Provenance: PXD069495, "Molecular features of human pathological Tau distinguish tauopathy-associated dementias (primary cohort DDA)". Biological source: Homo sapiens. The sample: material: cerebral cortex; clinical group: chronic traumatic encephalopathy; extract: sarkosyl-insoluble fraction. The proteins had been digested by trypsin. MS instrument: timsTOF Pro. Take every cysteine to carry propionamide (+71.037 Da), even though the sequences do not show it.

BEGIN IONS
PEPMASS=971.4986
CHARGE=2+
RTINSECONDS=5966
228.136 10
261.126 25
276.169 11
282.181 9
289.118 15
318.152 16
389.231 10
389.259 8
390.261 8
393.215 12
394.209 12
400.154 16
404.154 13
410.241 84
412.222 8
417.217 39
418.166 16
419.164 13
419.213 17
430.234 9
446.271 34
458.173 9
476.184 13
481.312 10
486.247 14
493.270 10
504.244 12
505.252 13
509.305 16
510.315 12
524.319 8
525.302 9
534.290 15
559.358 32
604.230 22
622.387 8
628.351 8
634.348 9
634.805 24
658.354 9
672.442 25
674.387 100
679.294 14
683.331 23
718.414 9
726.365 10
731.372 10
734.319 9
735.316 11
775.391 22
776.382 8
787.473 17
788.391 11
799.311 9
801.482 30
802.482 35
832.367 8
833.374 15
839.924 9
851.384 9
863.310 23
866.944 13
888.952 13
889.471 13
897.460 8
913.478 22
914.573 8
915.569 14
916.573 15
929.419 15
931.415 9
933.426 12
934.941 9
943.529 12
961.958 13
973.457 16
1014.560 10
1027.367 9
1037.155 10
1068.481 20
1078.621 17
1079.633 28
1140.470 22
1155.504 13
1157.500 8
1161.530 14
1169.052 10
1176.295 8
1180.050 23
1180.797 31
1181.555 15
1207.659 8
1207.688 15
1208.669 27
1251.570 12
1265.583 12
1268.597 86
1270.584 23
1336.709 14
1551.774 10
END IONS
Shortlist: {"M[+15.9949]GLVSCGPPPELPLAQVF": 0.99}
Chemical formula: C88H140N20O25S2
Theoretical neutral mass: 1940.9740 Da
Error: +4.5 ppm
Bond coverage: 9 of 17
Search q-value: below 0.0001
Taxon: Homo sapiens
Measured neutral mass: 1940.983 Da
Termini: one end was not made by the enzyme
Order taken from the database: M1-L3, C6-G7, P10-E11, P13-A15, Q16-F18
Peaks accounted for:
internal PLA: 282.181
b3: 318.152
y3: 393.215
internal PLAQ: 410.241
b4: 417.217
b5-H2O: 486.247
b5: 504.244
internal PLAQV: 509.305
internal PPPEL: 534.290
y6: 674.387
b7: 735.316
y7: 787.473
b8: 832.367
b9: 929.419
b11: 1155.504
y11: 1207.659
b12: 1268.597